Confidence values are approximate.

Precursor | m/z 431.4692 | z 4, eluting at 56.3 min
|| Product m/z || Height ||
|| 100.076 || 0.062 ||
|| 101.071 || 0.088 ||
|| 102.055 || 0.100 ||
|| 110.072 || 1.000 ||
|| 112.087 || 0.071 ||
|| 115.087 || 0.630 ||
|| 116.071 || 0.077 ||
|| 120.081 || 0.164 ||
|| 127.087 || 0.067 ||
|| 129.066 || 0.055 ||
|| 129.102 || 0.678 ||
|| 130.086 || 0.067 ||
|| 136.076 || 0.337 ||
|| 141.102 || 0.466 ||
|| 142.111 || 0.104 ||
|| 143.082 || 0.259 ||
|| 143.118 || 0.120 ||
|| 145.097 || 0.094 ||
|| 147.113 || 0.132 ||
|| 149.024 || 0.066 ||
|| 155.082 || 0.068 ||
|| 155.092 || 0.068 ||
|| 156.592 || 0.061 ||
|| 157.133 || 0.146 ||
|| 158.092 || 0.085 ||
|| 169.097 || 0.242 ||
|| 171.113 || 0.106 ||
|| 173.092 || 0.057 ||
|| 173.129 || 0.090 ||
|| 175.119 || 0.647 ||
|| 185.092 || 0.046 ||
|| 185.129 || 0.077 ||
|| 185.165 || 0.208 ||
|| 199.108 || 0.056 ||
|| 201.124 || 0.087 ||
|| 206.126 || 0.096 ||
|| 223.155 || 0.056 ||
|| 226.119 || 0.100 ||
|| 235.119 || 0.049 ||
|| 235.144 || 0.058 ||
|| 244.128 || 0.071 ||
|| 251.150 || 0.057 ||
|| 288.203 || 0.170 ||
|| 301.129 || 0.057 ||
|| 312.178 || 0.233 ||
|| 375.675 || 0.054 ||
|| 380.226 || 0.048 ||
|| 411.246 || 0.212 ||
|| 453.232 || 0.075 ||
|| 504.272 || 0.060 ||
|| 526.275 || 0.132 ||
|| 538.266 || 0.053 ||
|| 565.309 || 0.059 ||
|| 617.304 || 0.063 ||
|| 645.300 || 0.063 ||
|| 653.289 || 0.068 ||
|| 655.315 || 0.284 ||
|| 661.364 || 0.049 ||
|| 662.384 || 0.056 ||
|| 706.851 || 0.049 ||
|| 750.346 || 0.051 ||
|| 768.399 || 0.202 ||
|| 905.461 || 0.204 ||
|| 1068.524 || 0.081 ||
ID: AAPATDKYHIEDVHR, near certain
Modified residues: none; Elemental formula: C75H115N23O24; Calculated monoisotopic mass: 1721.8485 Da; Share of listed intensity explained: 62%; Bond coverage: 10 of 14; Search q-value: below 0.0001; Protein: Dihydroxy-acid dehydratase 1 (ilvD1, Q7WQA2); Position in protein: 317-331; Measured neutral mass: 1721.848 Da
Fragment assignments:
imm. H: 110.072
y1+: 175.119
a2+: 115.087
internal AP-CO: 141.102
imm. Y: 136.076
y5+: 655.315
b2+: 143.082
internal AP: 169.097
y2+: 312.178
y3+: 411.246
y7+: 905.461
y6+: 768.399
y4+: 526.275
imm. E: 102.055
y3++: 206.126
internal AT-CO: 145.097
y1-NH3+: 158.092
y8+: 1068.524
y7++: 453.232
internal DK: 244.128
imm. R-NH3: 112.087
internal AT-H2O: 155.082
y2++: 156.592
internal YH: 301.129
internal HI: 251.150
internal AT: 173.092
internal HI-CO: 223.155
y11++: 706.851

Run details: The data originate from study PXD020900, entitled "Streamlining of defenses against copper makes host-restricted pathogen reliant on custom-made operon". Derived from Bordetella bronchiseptica. Sample details: material: cells; medium: Stainer-Scholte medium. Protease used: trypsin. MS used: Q Exactive.